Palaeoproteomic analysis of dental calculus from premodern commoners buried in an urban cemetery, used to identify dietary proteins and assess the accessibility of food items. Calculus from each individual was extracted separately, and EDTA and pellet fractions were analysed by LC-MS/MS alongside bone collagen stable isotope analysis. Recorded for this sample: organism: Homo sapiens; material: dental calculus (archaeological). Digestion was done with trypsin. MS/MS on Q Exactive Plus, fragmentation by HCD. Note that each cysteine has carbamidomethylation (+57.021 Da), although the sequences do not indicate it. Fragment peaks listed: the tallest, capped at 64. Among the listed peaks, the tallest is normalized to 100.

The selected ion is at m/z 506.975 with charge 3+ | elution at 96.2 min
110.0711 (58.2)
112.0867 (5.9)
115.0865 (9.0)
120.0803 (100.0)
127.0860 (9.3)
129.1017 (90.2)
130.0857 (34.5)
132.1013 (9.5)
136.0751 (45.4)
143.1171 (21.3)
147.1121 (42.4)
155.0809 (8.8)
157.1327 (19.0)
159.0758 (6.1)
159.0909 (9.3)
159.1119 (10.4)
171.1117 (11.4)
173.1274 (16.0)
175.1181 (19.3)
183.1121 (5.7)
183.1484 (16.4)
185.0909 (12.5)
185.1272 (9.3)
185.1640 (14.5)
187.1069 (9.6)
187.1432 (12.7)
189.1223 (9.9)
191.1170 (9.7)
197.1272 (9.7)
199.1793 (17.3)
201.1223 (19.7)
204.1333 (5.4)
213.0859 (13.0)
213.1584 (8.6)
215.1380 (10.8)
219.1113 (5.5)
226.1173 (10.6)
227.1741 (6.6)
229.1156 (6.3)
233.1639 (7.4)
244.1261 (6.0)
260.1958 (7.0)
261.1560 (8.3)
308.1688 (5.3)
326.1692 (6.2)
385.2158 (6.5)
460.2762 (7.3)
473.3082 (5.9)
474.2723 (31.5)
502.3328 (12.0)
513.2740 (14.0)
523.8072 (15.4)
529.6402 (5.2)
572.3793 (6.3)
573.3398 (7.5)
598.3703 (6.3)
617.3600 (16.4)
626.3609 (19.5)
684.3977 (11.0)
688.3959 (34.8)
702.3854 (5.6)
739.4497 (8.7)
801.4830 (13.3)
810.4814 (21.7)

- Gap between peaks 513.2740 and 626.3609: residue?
  Difference 113.0869, in line with leucine or isoleucine (L/I) (residue mass 113.0841).

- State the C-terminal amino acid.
  K, that is, lysine.

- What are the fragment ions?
  * 147.11 = y1 +K
* 261.16 = y2 +N
* 473.31 = y4 +VL
* 572.38 = y5 +V
* 385.22 = b3 +RLD
* 513.27 = b4 +Q
* 626.36 = b5 +L
* 739.45 = b6 +I
* 810.48 = b7 +A
* 474.27 = b8^2+ +H
* 523.81 = b9^2+ +V
* 573.34 = b10^2+ +V
* 129.10 = y1-H2O
* 130.09 = y1-NH3
* 244.13 = y2-NH3
* 127.09 = b2-NH3^2+
* 308.17 = internal AHV
* 110.07 = Imm-H
* 112.09 = Imm-R-NH3

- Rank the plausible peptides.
  1) RLDQLIAHVVLNK (very strong)

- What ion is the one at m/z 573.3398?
  m/z 573.3398 is identified as b10^2+, representing the first 10 residues (RLDQLIAHVV), charge 2+.